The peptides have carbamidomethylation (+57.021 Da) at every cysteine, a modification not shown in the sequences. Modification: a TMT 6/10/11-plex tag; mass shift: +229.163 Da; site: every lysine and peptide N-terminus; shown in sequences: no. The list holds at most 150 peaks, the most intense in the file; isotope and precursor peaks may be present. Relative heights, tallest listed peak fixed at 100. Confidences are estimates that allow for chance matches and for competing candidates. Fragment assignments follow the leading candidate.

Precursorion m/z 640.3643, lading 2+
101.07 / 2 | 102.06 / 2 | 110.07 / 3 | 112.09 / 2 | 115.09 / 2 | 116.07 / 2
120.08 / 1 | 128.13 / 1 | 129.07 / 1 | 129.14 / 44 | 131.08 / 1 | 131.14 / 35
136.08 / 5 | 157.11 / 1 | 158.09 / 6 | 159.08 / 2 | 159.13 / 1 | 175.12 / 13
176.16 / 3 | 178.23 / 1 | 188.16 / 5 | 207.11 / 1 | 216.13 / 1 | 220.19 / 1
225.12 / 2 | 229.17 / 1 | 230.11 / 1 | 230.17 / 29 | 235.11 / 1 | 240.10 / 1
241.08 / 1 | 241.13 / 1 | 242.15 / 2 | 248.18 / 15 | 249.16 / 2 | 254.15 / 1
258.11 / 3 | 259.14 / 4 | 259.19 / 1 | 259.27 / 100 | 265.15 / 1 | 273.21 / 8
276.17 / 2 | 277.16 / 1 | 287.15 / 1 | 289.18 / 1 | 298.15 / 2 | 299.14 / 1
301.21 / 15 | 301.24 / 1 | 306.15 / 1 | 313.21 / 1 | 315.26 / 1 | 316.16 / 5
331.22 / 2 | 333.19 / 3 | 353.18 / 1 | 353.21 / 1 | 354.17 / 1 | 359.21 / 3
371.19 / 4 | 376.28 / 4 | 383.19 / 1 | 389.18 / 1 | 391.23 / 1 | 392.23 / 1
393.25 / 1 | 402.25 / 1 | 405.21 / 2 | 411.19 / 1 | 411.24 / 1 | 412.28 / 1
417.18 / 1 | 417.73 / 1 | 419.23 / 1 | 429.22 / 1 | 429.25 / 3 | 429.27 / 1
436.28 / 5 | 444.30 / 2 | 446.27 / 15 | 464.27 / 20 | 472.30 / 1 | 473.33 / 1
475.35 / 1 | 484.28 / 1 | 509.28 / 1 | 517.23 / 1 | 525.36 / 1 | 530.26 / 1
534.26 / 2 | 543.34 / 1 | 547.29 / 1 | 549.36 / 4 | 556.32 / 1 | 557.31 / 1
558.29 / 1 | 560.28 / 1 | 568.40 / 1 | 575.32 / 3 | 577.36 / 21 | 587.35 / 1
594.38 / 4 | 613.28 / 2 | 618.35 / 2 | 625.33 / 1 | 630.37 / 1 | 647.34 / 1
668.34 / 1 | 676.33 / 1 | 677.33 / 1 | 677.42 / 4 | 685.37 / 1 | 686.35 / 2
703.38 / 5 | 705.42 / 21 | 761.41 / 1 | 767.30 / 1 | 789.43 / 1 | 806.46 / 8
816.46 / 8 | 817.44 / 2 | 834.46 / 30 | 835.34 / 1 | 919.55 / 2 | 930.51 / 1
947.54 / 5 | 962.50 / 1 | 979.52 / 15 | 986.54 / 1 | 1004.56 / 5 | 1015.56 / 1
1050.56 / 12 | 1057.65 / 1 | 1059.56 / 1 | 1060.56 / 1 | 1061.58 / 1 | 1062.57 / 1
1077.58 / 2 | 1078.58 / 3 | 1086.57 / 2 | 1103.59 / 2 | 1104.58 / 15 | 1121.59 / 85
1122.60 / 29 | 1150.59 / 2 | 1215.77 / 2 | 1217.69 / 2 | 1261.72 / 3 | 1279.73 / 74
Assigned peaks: Q immonium = 101.07 | E immonium = 102.06 | R-NH3 immonium = 112.09 | reporter ion = 128.13 | reporter ion = 129.14 | reporter ion = 131.14 | Y immonium = 136.08 | y1-H2O = 157.11 | y1-NH3 = 158.09 | y1 = 175.12 | tag ion = 230.17 | y2-NH3 = 259.14 | a1 = 273.21 | y2 = 276.17 | b1 = 301.21 | y3-NH3 = 316.16 | y3 = 333.19 | internal-LQE-H2O = 353.18 | internal-LQE = 371.19 | internal-YLQ = 405.21 | y4-NH3 = 429.25 | a2 = 436.28 | y4 = 446.27 | b2 = 464.27 | internal-LQEL = 484.28 | internal-YLQE = 534.26 | a3 = 549.36 | y5-H2O = 557.31 | y5-NH3 = 558.29 | y5 = 575.32 | b3 = 577.36 | a4 = 677.42 | y6-H2O = 685.37 | y6-NH3 = 686.35 | y6 = 703.38 | b4 = 705.42 | a5 = 806.46 | y7 = 816.46 | b5 = 834.46 | a6 = 919.55 | b6-NH3 = 930.51 | b6 = 947.54 | y8-NH3 = 962.50 | y8 = 979.52 | b7 = 1004.56 | p = 1279.73
Match: AYLQELGTR
Confidence: firm
Next best: none
Modifications: only the fixed ones; Molecular formula: C54[13C]4H95N14[15N]O17; Theoretical neutral mass: 1278.7135 Da; Share of listed intensity explained: 54%; Cleavages seen: 8 of 8; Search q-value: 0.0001; Protein: UDP-N-acetylmuramoyl-tripeptide--D-alanyl-D-alanine ligase (murF, P96613); Residues: 99-107; Protein's organism: Bacillus subtilis; Measured neutral mass: 1278.714 Da; Stretches of unproven order: none

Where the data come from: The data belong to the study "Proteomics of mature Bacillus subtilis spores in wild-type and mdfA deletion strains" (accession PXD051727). This one is from Bacillus subtilis PY79. Recorded for this sample: strain: PY79; material: mature spores; extract: high pH reversed-phase peptide fraction; fraction: 4. Proteins were digested with trypsin. Spectrometer: Orbitrap Fusion.